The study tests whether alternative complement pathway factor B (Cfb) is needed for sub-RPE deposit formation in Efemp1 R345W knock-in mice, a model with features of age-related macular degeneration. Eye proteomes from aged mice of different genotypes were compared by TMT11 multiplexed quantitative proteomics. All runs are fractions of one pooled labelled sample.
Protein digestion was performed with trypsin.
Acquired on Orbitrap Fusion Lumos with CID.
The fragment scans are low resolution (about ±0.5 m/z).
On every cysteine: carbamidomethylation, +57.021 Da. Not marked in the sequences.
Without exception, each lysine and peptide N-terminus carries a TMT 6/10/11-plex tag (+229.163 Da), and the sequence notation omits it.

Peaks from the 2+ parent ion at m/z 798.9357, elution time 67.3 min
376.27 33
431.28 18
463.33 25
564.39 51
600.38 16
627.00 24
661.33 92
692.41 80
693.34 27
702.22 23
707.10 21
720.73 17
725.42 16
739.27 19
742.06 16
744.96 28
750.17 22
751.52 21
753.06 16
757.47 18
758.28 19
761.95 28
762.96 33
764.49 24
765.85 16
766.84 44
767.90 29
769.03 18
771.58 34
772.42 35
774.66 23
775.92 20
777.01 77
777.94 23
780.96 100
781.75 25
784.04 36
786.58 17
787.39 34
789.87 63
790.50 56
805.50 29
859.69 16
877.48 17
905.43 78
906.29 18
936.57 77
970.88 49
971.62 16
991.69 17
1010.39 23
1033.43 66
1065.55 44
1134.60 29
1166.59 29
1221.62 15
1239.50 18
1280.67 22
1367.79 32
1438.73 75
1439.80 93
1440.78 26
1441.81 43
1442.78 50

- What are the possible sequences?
  SNTEMIQTSK (99%)

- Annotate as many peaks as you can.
  376.27 [y1]; 431.28 [b2]; 463.33 [y2]; 564.39 [y3]; 661.33 [b4]; 692.41 [y4]; 693.34 [y4 isotope]; 789.87 [p-H2O++]; 805.50 [y5]; 877.48 [a6]; 905.43 [b6]; 906.29 [b6 isotope]; 936.57 [y6]; 1033.43 [b7]; 1065.55 [y7]; 1134.60 [b8]; 1166.59 [y8]; 1221.62 [b9]; 1280.67 [y9]

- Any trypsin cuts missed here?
  None were missed.

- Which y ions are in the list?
  y1, y2, y3, y4, y5, y6, y7, y8 and y9.

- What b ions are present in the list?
  b2, b4, b6, b7, b8 and b9.

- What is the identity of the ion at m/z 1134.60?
  Ion: b8. m/z: 1134.60. Corresponds to the first 8 residues (SNTEMIQT), charge 1+.